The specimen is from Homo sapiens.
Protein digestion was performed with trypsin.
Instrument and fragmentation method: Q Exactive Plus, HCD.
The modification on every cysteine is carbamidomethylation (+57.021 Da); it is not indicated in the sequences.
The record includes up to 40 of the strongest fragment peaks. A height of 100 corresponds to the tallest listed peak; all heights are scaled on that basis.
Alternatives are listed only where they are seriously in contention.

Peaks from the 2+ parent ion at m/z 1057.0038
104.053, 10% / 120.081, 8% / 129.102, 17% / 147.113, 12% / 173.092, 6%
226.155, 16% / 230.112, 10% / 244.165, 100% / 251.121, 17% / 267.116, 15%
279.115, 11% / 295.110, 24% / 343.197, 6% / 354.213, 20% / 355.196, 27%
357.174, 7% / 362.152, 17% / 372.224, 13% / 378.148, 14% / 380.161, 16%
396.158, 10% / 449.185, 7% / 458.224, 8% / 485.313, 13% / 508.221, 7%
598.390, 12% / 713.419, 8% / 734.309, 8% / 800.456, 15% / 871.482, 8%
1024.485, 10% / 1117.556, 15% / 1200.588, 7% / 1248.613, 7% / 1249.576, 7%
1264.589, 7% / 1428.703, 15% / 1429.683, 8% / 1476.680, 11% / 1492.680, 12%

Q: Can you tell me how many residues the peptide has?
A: A total of 19 residues.

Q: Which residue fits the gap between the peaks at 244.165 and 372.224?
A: Observed 128.059, residue mass 128.059, matched to glutamine (Q).

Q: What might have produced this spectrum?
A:
* MFTAGIDLM[Oxidation]DMASDILQPK | 0.85
* M[Oxidation]FTAGIDLMDMASDILQPK | 0.10

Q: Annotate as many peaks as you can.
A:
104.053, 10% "immonium M" / 120.081, 8% "immonium F" / 129.102, 17% "y1-H2O" / 147.113, 12% "y1" / 173.092, 6% "internal TA"
226.155, 16% "y2-H2O" / 230.112, 10% "internal TAG" / 244.165, 100% "y2" / 251.121, 17% "a2" / 267.116, 15% "?"
279.115, 11% "b2" / 295.110, 24% "?" / 343.197, 6% "internal TAGI" / 354.213, 20% "y3-H2O" / 355.196, 27% "y3-NH3"
357.174, 7% "internal AGID" / 362.152, 17% "b3-H2O" / 372.224, 13% "y3" / 378.148, 14% "?" / 380.161, 16% "b3"
396.158, 10% "?" / 449.185, 7% "?" / 458.224, 8% "?" / 485.313, 13% "y4" / 508.221, 7% "b5"
598.390, 12% "y5" / 713.419, 8% "y6" / 734.309, 8% "?" / 800.456, 15% "y7" / 871.482, 8% "y8"
1024.485, 10% "?" / 1117.556, 15% "y10" / 1200.588, 7% "y11-CH4SO" / 1248.613, 7% "?" / 1249.576, 7% "?"
1264.589, 7% "y11" / 1428.703, 15% "y13-CH4SO" / 1429.683, 8% "?" / 1476.680, 11% "?" / 1492.680, 12% "?"

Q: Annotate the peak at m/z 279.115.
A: At m/z 279.115: b2, corresponding to the first 2 residues (MF), charge 1+.

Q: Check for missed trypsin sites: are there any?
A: No missed sites.